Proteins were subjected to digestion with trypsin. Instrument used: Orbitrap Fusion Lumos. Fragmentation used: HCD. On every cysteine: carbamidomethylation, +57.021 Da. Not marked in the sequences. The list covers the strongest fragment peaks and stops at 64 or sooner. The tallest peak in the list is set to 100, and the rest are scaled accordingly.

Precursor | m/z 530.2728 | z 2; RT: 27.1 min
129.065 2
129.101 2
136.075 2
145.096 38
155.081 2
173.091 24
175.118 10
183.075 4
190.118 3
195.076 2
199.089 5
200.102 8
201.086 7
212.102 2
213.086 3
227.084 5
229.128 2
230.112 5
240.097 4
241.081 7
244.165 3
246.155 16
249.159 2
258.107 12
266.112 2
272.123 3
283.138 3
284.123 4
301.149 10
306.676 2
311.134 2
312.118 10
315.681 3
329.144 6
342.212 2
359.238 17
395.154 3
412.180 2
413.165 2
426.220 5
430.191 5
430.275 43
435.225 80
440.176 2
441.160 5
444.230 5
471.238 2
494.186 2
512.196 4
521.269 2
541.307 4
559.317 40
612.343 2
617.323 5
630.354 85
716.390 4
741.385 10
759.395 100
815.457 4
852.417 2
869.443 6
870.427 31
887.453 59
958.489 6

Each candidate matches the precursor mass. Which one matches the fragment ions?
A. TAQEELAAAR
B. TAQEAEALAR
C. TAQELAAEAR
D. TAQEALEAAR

TAQEAEALAR, listed as B. Matched b and y ion counts: 11 for A, 14 for B, 11 for C and 12 for D.

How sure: 99%
Annotated peaks: y1 at 175.118, y2 at 246.155, y3 at 359.238, y4 at 430.275, y5 at 559.317, y6 at 630.354, y6²⁺ at 315.681, y7 at 759.395, y8 at 887.453, y8²⁺ at 444.230, y9 at 958.489, b2 at 173.091, b3 at 301.149, b4 at 430.191, y2-NH3 at 229.128, y3-NH3 at 342.212, y5-H2O at 541.307, y6-H2O at 612.343, y6-H2O²⁺ at 306.676, y7-H2O at 741.385, y8-H2O at 869.443, y8-NH3 at 870.427, y8-H2O²⁺ at 435.225, y9-NH3²⁺ at 471.238, b2-H2O at 155.081, b3-H2O at 283.138, b3-NH3 at 284.123, b4-H2O at 412.180, b4-NH3 at 413.165, a2 at 145.096, prec-H2O²⁺ at 521.269, internal-EA-H2O at 183.075, internal-AQ at 200.102, internal-EA at 201.086, internal-QE-CO at 230.112, internal-QE-H2O at 240.097, internal-QE at 258.107, internal-AEA at 272.123, internal-AQE-H2O at 311.134, internal-AQE at 329.144